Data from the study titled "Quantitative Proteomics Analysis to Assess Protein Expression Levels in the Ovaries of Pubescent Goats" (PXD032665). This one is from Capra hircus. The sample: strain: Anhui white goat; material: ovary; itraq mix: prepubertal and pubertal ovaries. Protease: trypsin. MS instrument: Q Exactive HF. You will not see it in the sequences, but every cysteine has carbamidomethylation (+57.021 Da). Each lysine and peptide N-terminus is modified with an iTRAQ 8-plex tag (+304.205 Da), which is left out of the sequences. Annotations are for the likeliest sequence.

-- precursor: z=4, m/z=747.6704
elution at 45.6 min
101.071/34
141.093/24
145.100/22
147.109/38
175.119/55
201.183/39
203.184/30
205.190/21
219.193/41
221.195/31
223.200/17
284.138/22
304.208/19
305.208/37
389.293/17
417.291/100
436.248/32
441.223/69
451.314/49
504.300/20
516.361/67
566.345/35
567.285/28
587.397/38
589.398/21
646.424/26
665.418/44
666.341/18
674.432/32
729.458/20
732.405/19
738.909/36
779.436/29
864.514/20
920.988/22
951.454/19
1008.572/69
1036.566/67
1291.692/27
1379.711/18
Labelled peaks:
mz,ion
101.071,Q immonium
305.208,cleaved tag
436.248,b(1)
451.314,y(1)
566.345,y(2)
567.285,b(2)
665.418,y(3)
920.988,b(11)(2+)
951.454,b(6)
Peptide: MMVGNNLKDTQLQQIVDK
How sure: probable
Competing matches: nothing close
Modified residues: only the fixed ones
Chemical formula: C108[13C]21H223N34[15N]3O38S2
Precursor error: -6.2 ppm
Source protein: Protein phosphatase 3 regulatory subunit B, alpha (PPP3R1, A0A8C2QTQ8)
Species: Capra hircus
Precursor neutral mass: 2986.652 Da
Order not shown by the fragments: V3-N6, L7-Q11, L12-I15